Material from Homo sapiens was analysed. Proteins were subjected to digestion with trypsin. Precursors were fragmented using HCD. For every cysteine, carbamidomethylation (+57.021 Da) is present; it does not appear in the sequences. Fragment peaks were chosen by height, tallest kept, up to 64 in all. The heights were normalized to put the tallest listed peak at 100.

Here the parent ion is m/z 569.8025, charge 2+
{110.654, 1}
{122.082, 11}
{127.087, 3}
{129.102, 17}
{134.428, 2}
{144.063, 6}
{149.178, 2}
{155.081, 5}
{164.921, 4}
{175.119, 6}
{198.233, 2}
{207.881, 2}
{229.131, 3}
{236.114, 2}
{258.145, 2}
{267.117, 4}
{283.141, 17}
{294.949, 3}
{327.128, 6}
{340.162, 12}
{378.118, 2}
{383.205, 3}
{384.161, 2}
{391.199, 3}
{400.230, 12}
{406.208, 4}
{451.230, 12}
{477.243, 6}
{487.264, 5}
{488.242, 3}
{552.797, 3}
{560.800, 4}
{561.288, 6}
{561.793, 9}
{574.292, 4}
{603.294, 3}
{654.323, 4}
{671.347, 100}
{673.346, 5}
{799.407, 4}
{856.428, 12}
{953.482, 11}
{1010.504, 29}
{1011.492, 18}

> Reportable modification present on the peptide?
No.

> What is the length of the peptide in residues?
Its length is 11 residues.

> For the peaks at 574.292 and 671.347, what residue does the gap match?
Spacing 97.055 -> proline (P), residue mass 97.053.

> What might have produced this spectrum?
KGPGQPSSPQR (confident, 99%)

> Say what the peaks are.
127.087 int(GP-CO); 155.081 int(GP); 175.119 y1+; 283.141 int(PGQ); 340.162 int(GPGQ); 383.205 y3-NH3+; 391.199 y7-H2O++; 400.230 y3+; 451.230 b5-NH3+; 477.243 y9++; 487.264 y4+; 560.800 precursor-H2O++; 561.288 precursor-NH3++; 574.292 y5+; 654.323 y6-NH3+; 671.347 y6+; 799.407 y7+; 856.428 y8+; 953.482 y9+; 1010.504 y10+

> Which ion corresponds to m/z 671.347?
Assignment for m/z 671.347: y6+, i.e. the last 6 residues (PSSPQR), charge 1+.

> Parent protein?
CD2 antigen cytoplasmic tail-binding protein 2 (CD2BP2, O95400), residues 188 to 198.